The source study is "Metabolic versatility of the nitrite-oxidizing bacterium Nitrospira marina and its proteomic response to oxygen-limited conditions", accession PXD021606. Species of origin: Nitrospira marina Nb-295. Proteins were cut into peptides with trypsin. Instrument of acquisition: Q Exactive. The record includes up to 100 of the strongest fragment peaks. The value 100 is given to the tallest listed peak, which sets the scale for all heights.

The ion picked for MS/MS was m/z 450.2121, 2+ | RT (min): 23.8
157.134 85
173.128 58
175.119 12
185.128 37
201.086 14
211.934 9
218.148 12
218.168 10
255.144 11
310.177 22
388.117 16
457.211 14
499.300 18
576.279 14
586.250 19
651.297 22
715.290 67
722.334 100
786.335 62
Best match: LAEEM(ox)YK - high
Formula: C39H62N8O14S
Intensity explained: 73%
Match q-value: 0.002
Observed mass: 898.410 Da
Residues the ladder does not order: Y6-K7
Annotated peaks:
ion	m/z
a2+	157.134
b2+	185.128
int(AE)	201.086
y2+	310.177
y3+	457.211
y4+	586.250
y5-CH4SO+	651.297
y5+	715.290
y6-CH4SO+	722.334
y6+	786.335